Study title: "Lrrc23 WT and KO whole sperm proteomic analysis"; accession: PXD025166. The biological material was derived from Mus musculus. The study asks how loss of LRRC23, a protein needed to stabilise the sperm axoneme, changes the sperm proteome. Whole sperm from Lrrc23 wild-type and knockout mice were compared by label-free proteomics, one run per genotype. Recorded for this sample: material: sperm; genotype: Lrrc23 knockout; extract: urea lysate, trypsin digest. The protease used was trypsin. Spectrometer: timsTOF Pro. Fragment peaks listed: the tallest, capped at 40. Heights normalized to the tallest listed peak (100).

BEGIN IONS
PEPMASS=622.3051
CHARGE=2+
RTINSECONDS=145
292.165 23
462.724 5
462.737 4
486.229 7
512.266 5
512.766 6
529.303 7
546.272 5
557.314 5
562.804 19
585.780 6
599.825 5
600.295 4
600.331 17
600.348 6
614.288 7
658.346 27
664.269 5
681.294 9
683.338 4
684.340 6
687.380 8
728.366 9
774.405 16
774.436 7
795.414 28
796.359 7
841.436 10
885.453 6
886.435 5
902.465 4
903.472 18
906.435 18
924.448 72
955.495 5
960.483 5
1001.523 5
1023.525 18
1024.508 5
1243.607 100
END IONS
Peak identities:
292.165	a2
462.724	y7++
512.266	y8++
512.766	y8++ isotope
529.303	y4
658.346	y5
795.414	y6
906.435	y7-H2O
924.448	y7
1023.525	y8
1243.607	prec
First choice: [+57.0215]-YVEHEERPK (confidence 75%)